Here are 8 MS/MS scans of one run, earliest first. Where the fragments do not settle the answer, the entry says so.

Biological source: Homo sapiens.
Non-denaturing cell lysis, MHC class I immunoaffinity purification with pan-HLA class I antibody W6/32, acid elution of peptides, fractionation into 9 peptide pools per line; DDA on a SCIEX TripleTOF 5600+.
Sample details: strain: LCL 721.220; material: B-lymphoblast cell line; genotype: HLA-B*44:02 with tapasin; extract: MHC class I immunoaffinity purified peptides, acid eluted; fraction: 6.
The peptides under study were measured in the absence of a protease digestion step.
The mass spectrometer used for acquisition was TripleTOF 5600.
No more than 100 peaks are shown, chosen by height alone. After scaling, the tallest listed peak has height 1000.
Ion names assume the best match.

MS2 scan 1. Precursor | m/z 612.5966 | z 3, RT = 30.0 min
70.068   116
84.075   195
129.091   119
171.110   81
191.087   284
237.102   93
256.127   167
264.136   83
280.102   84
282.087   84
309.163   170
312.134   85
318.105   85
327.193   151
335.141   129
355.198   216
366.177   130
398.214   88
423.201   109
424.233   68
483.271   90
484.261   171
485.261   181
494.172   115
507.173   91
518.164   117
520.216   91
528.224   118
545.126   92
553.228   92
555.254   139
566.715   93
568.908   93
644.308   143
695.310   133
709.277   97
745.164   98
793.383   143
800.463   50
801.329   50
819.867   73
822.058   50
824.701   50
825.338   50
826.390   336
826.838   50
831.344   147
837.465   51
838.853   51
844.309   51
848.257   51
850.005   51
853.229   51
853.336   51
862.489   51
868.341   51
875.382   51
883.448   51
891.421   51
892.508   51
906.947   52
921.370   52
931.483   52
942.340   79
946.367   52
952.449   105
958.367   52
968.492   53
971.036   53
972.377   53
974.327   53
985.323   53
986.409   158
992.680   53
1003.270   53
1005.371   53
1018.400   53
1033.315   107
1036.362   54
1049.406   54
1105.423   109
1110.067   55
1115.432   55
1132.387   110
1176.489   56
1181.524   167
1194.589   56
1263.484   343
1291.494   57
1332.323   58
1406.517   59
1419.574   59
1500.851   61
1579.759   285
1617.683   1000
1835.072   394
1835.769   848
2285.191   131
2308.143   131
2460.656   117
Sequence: no confident match

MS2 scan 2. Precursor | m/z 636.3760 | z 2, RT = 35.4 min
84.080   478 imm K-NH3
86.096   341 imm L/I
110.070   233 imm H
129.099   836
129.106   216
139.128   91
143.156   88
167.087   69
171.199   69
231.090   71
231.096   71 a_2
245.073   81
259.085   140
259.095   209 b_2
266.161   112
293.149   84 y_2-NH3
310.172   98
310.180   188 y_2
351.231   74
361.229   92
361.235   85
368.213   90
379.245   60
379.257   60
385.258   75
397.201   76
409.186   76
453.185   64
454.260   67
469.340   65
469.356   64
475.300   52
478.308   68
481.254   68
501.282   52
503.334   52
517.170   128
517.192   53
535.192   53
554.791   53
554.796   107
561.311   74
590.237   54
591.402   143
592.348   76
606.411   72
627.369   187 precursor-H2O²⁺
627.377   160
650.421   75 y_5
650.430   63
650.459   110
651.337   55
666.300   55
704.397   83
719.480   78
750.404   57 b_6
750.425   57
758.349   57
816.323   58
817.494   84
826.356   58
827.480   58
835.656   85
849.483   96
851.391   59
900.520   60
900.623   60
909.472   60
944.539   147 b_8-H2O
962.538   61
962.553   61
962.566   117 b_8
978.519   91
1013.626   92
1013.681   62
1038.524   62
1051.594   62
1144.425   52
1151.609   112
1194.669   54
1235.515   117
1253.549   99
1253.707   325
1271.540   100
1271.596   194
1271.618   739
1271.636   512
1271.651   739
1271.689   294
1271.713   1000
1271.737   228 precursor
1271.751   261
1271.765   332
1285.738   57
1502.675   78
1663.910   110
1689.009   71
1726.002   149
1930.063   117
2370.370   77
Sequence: EEILHKIVKY
Confidence: 85%
Cleavages seen: 4 of 9

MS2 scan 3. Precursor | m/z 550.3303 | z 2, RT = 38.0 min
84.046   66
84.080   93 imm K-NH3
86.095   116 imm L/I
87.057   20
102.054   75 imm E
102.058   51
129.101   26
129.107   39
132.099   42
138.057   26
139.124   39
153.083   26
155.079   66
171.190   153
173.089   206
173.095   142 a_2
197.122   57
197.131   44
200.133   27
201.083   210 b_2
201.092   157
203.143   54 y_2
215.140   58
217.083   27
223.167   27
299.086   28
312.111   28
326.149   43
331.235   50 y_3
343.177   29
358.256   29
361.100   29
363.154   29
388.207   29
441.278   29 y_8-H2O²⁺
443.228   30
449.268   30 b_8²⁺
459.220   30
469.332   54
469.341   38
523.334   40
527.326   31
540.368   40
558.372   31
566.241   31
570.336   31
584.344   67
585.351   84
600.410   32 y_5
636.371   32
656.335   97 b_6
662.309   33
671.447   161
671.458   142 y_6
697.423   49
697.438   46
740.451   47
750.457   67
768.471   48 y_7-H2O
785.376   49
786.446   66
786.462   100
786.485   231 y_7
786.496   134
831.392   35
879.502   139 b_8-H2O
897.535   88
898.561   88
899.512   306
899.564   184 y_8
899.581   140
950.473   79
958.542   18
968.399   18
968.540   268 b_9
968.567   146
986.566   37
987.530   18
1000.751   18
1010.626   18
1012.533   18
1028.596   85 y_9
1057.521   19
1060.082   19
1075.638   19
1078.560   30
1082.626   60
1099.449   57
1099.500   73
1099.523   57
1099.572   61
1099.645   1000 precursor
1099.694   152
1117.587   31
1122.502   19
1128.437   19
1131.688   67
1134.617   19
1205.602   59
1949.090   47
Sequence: AEIDARLKAL
Confidence: 99%
Cleavages seen: 9 of 9

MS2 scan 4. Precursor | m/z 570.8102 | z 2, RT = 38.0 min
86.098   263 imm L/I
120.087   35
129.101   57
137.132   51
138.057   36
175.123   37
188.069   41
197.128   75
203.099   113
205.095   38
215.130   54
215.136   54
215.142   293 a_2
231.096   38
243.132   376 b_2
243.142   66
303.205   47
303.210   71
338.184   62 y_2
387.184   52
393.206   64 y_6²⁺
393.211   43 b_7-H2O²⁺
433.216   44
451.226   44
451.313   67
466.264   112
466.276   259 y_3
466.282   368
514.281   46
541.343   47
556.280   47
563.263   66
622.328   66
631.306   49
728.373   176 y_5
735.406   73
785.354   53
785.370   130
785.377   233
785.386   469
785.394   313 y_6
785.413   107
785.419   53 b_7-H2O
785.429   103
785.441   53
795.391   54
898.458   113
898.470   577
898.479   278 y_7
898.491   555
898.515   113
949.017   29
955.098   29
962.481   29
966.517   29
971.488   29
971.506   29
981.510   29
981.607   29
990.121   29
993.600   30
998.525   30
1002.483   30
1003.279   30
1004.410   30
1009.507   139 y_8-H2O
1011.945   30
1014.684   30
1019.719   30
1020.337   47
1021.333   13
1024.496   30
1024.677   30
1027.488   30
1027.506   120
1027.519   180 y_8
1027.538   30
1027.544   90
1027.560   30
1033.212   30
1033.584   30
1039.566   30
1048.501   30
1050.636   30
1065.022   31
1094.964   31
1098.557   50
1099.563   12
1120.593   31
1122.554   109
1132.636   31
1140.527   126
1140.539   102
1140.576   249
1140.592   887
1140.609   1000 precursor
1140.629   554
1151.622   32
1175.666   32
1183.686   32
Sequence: IEIGFDKRY
Confidence: 99%
Cleavages seen: 6 of 8

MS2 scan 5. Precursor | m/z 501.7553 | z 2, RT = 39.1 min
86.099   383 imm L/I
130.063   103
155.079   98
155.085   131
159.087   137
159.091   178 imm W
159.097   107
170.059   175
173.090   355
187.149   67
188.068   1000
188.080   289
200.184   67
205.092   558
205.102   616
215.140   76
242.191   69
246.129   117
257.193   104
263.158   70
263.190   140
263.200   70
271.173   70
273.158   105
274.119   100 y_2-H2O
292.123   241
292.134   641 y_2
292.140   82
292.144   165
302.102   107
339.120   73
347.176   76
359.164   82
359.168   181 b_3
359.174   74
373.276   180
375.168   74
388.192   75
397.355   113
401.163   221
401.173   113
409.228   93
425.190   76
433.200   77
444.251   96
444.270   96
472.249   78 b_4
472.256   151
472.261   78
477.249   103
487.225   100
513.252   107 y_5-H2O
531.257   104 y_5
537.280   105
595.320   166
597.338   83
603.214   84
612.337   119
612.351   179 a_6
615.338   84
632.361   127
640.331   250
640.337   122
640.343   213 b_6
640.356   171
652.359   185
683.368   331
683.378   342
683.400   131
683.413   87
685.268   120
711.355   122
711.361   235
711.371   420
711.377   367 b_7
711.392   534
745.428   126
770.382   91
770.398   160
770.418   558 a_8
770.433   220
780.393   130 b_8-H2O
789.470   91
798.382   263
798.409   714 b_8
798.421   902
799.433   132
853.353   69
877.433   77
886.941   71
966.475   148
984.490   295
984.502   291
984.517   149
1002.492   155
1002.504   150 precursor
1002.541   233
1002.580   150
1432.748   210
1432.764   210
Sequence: SDRLPAASW
Confidence: 90%
Cleavages seen: 5 of 8

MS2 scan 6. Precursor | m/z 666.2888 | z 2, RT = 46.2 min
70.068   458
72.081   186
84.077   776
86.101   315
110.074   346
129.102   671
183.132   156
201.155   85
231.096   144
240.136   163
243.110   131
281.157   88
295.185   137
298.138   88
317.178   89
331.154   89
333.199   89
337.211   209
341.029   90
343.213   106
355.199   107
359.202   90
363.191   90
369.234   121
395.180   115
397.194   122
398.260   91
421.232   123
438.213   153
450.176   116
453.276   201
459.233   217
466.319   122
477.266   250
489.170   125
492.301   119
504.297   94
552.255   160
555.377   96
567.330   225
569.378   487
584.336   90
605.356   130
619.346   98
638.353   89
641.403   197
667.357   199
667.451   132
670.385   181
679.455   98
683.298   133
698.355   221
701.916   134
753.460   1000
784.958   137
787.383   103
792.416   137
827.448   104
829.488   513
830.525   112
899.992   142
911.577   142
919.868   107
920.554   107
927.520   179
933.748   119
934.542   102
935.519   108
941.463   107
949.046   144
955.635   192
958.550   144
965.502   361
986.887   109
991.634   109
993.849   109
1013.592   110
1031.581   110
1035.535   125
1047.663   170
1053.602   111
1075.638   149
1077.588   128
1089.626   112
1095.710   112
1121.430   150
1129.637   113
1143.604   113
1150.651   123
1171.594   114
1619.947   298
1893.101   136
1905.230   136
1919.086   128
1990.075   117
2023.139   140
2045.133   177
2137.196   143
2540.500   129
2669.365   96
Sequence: none found

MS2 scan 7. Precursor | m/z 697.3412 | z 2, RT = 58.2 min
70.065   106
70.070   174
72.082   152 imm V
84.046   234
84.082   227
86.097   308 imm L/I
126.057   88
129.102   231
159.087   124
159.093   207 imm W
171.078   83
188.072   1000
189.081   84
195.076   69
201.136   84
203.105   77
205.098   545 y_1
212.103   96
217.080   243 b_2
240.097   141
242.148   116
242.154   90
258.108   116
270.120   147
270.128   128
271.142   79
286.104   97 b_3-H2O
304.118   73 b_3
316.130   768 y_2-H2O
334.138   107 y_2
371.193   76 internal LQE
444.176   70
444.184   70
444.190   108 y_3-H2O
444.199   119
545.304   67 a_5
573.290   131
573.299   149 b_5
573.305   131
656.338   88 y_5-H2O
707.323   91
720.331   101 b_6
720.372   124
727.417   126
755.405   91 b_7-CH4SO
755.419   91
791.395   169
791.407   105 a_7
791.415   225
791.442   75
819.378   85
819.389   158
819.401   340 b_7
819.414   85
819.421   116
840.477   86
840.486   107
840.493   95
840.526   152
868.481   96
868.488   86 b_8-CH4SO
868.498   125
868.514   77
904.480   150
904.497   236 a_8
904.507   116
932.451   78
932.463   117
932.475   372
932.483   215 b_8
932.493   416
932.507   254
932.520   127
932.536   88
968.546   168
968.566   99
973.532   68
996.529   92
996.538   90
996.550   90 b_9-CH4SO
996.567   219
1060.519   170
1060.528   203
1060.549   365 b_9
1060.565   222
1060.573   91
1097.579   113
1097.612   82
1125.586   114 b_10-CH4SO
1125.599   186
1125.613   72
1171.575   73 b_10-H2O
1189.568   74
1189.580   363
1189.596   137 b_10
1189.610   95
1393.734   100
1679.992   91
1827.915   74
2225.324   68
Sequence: SESLRM[Oxidation]VLQEW
Confidence: 90%
Cleavages seen: 8 of 10

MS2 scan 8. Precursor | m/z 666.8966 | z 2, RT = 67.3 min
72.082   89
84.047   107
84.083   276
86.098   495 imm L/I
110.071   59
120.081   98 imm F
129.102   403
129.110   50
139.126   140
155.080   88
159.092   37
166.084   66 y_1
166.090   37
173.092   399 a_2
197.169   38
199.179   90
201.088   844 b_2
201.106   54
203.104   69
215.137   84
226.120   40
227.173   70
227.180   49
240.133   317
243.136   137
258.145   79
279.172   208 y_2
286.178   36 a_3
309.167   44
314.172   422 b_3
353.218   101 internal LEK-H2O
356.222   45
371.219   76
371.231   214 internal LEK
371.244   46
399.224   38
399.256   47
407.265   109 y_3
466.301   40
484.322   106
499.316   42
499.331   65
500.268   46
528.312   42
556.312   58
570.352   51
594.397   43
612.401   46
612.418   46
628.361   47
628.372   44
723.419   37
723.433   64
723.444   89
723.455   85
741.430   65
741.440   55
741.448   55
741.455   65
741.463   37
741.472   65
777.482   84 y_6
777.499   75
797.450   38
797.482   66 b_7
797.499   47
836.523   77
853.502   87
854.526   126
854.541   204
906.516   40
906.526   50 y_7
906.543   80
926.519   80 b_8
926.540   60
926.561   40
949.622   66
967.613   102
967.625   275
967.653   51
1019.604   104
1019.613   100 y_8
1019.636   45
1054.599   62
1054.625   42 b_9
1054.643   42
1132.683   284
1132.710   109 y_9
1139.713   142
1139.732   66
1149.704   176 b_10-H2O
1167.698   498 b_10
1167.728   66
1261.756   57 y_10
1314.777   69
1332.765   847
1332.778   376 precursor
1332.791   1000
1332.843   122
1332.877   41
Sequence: AELLEKLEKLF
Confidence: 99%
Cleavages seen: 9 of 10